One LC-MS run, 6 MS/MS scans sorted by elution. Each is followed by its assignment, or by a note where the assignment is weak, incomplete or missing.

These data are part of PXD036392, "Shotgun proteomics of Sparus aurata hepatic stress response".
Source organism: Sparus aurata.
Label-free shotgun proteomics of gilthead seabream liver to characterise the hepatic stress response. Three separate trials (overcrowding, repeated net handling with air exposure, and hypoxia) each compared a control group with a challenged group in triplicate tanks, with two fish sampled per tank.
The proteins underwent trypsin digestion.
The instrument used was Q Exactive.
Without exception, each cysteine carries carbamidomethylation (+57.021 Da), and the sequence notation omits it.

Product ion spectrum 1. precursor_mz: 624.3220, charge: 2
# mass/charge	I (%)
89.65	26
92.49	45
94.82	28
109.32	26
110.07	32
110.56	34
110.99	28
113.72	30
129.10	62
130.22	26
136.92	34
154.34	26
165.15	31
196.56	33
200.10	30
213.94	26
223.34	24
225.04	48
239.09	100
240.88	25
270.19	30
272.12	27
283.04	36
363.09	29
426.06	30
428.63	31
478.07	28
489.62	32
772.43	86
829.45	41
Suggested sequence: VGDFGPVSGREK
Estimated confidence: 85%
Elemental formula: C54H86N16O18
Protein match: Cathepsin Z (CTSZ, A0A671YI65)
Neutral mass: 1246.629 Da
Matched peaks: y(7) = 772.43, y(8) = 829.45, b(3) = 272.12, a(2) = 129.10

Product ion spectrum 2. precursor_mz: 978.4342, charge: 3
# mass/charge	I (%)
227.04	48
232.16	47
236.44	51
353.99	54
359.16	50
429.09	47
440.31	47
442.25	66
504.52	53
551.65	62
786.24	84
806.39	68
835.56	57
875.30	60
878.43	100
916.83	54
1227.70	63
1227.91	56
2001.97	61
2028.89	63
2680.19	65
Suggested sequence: unassigned
Neutral mass: 2932.281 Da

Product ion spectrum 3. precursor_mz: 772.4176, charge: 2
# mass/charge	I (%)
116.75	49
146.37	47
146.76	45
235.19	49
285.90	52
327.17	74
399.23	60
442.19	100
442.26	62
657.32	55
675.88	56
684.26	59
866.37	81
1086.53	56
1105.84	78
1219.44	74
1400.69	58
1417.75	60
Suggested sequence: no peptide assigned
Neutral mass: 1542.821 Da

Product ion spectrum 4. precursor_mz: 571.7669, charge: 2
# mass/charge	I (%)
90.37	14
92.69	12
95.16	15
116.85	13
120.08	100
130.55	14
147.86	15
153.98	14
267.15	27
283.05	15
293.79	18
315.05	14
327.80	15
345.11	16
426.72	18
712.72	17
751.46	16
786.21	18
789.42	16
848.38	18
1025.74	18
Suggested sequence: FFDNLCAQK
Estimated confidence: 55%
Neutral mass: 1141.519 Da
Matched peaks: y(7) = 848.38, a(2) = 267.15, immonium F = 120.08

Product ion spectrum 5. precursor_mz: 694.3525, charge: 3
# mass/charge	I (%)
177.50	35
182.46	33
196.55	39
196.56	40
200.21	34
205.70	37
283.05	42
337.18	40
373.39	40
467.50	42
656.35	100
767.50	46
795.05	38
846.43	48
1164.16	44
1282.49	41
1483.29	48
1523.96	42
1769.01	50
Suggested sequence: no confident match
Neutral mass: 2080.036 Da

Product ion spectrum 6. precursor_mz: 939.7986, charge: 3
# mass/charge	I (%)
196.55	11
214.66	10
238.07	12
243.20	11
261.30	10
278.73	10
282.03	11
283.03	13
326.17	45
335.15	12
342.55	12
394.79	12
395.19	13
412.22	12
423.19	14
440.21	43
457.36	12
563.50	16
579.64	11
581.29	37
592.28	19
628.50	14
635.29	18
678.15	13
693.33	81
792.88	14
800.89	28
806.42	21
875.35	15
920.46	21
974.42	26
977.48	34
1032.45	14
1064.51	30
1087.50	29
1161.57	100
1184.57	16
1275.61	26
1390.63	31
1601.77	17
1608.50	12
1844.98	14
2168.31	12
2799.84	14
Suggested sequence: unassigned
Neutral mass: 2816.374 Da